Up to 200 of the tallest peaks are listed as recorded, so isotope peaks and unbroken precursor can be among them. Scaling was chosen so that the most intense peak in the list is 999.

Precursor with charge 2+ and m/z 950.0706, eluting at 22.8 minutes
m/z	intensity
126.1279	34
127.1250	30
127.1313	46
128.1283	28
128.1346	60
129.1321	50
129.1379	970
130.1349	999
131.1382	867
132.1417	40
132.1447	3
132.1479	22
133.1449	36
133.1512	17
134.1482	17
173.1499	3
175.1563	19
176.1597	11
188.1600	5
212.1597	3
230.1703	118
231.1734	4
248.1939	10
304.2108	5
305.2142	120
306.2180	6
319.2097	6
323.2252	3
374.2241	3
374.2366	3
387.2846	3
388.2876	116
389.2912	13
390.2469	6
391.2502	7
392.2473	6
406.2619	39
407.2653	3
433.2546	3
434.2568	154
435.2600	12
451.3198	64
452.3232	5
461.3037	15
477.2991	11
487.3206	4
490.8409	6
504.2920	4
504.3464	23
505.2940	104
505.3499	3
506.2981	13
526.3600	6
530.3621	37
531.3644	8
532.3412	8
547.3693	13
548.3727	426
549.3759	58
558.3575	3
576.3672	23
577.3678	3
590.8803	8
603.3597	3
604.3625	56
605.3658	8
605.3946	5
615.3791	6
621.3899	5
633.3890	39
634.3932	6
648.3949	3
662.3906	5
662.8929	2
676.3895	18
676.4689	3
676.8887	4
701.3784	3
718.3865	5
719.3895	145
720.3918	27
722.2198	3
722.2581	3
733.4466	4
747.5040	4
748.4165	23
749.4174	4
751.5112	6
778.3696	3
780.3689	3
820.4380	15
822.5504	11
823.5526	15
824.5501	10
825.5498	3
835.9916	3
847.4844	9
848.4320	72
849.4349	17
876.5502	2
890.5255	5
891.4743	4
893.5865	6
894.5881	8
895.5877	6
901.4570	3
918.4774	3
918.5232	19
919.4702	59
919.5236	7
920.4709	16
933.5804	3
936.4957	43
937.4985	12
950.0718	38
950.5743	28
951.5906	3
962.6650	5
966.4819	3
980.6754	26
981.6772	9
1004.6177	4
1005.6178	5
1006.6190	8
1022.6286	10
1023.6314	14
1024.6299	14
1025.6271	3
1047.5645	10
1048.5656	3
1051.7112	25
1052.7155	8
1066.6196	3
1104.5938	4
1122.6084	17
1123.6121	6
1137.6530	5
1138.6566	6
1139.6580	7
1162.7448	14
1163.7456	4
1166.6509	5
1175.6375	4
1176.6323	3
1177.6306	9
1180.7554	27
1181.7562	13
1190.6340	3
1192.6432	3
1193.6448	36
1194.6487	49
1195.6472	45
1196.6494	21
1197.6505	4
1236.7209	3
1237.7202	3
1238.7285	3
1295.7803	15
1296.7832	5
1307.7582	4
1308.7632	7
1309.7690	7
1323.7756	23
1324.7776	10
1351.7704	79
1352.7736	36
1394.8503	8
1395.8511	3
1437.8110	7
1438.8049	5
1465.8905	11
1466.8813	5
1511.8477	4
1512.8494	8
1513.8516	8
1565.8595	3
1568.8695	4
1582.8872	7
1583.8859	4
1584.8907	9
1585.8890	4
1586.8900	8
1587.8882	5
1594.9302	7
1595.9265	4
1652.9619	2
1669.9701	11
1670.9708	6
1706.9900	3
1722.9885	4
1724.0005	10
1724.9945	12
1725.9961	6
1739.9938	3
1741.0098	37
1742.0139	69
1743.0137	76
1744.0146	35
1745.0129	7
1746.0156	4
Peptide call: [+304.2071]-EAVDEAK[+304.2071]PK[+304.2071]
ID confidence: secure
Alternative assignments: none
PTMs: a TMTpro tag on the N-terminus, a TMTpro tag on K7 and a TMTpro tag on K9; Formula: C66[13C]21H146N14[15N]6O25; Theoretical neutral mass: 1898.1295 Da; Precursor mass error: -1.5 ppm; Share of listed intensity explained: 80%; Cleavages seen: 8 of 8; Protein: Neuromodulin (Gap43, P07936); Protein positions: 199-207; Taxon: Rattus norvegicus; Measured neutral mass: 1898.127 Da; Residues whose order the peaks leave open: none
Labelled peaks:
451.32	y1
548.37	y2
980.68	y3
1051.71	y4
526.36	y4 2+
1180.76	y5
590.88	y5 2+
1295.78	y6
648.39	y6 2+
1394.85	y7
1465.89	y8
733.45	y8 2+
434.26	b1
505.29	b2
604.36	b3
719.39	b4
848.43	b5
919.47	b6
1351.77	b7
676.39	b7 2+
530.36	y2-H2O
962.67	y3-H2O
1162.74	y5-H2O
701.38	b4-H2O
901.46	b6-H2O
406.26	a1
477.30	a2
576.37	a3
820.44	a5
891.47	a6
1323.78	a7
950.07	parent 2+
504.35	internal AK[+304.2071]
615.38	internal EAK[+304.2071]-H2O
633.39	internal EAK[+304.2071]
748.42	internal DEAK[+304.2071]
305.21	tag ion
126.13	tag reporter
127.13	tag reporter
127.13	tag reporter
128.13	tag reporter
128.13	tag reporter
129.13	tag reporter
129.14	tag reporter
130.13	tag reporter
131.14	tag reporter
132.14	tag reporter
132.14	tag reporter
132.15	tag reporter
133.14	tag reporter
133.15	tag reporter
134.15	tag reporter
306.22	tag ion isotope
407.27	a1 isotope
435.26	b1 isotope
452.32	y1 isotope
505.35	internal AK[+304.2071] isotope
506.30	b2 isotope
531.36	y2-H2O isotope
549.38	y2 isotope
577.37	a3 isotope
605.37	b3 isotope
634.39	internal EAK[+304.2071] isotope
676.89	b7 2+ isotope
720.39	b4 isotope
749.42	internal DEAK[+304.2071] isotope
849.43	b5 isotope
920.47	b6 isotope
950.57	parent 2+ isotope
981.68	y3 isotope
1052.72	y4 isotope
1163.75	y5-H2O isotope
1181.76	y5 isotope
1296.78	y6 isotope
1324.78	a7 isotope
1352.77	b7 isotope
1395.85	y7 isotope
1466.88	y8 isotope

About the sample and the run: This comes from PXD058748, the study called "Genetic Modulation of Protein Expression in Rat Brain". Sample from Rattus norvegicus. The sample: material: whole brain. Enzyme used for proteolysis: trypsin. Spectra were acquired by HCD fragmentation; the instrument was Orbitrap Fusion.